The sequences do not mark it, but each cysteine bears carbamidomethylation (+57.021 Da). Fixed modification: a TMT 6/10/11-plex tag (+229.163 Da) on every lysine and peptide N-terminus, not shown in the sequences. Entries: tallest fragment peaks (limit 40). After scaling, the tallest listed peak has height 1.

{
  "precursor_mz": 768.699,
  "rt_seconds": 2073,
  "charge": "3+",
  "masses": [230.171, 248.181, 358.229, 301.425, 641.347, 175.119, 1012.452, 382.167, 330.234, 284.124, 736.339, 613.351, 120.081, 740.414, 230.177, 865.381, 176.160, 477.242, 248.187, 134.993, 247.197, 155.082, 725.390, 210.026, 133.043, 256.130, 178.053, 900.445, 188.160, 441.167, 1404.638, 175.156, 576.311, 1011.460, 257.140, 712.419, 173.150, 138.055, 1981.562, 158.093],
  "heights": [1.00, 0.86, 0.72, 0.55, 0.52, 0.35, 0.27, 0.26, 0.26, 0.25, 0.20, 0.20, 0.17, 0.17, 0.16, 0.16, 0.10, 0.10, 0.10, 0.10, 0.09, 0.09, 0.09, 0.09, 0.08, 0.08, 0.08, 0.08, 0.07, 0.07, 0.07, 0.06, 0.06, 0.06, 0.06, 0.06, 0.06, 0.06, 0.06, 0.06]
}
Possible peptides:
1. QPGEVCGPTHFQ[+0.9840]CVSTNR: near certain, 99%
PTMs: deamidation on Q12; Formula: C93[13C]4H151N28[15N]O32S2; Calculated monoisotopic mass: 2303.0626 Da; Explained intensity: 62%; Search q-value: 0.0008; Taxon: Mus musculus; Precursor neutral mass: 2303.075 Da; Order not fixed by the main ion series: P2-E4, G7-H10, S15-N17
Explained peaks:
  120.081 imm(F)
  133.043 imm(C(cam))
  155.082 internal PG
  158.093 y1-NH3
  175.119 y1
  230.171 whole tag
  256.130 internal GPT
  284.124 internal PGE
  330.234 a1
  358.229 b1
  477.242 y4
  576.311 y5
  613.351 a4
  641.347 b4
  712.419 a5
  736.339 y6
  740.414 b5
  865.381 y7
  900.445 b6
  1012.452 y8
  1404.638 y12

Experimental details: The material is from Mus musculus. Conditions of this sample: run type: fraction series; material: hippocampus; time: 12 months of age; extract: RIPA-insoluble fraction (8 M urea, 2% SDS); tmt mix: wild type and N40K transgenic; fraction: 34. Peptides were generated by digestion with trypsin. Spectra from Q Exactive HF, fragmentation method HCD.